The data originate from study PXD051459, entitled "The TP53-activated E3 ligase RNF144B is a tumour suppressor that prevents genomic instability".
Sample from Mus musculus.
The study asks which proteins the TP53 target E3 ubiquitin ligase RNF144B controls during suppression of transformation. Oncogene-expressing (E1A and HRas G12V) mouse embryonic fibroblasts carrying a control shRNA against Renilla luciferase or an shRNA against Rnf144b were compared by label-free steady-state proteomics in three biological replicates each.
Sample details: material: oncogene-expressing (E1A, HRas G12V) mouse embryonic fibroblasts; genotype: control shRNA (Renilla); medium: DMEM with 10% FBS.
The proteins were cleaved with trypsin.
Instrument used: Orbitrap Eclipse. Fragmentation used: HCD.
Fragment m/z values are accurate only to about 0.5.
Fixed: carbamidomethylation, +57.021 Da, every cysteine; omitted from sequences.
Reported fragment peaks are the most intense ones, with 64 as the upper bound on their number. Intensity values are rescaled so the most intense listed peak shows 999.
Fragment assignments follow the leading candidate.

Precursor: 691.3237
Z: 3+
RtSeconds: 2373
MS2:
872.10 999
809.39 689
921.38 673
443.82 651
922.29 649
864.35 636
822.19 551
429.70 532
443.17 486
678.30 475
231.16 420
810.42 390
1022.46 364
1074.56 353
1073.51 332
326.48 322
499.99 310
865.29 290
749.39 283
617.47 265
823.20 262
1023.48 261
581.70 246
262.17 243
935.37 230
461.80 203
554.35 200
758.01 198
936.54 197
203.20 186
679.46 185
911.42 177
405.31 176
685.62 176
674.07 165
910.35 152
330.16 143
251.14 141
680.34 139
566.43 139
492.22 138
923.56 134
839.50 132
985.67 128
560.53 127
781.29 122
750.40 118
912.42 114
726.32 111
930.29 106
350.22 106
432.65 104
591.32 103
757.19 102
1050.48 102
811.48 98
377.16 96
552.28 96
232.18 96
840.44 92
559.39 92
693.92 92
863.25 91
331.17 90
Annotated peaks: 262.17: y2 +SR, 377.16: y3 +D, 492.22: y4 +D, 591.32: y5 +V, 678.30: y6 +S, 749.39: y7 +A, 864.35: y8 +N(deam), 432.65: y8^2+, 935.37: y9 +A, 1022.46: y10 +S, 911.42: y17^2+, 251.14: b2 +IH, 350.22: b3 +V, 552.28: b5 +SD, 809.39: b7 +QE, 405.31: b7^2+, 461.80: b8^2+ +L, 1050.48: b9 +Q, 839.50: b16-H2O^2+, 685.62: parent-H2O^3+, 679.46: y6 M+1, 750.40: y7 M+1, 810.42: b7 M+1, 865.29: y8 M+1, 1023.48: y10 M+1
ID: IHVSDQELQSAN(deam)ASVDDSR, probability 90%
Modified residues: deamidation on N12; Elemental formula: C83H134N26O36; Precursor error: +1.9 ppm; Source protein: Ubiquitin-like modifier-activating enzyme 1 (Uba1, Q02053); Location: 807-825; Measured neutral mass: 2070.949 Da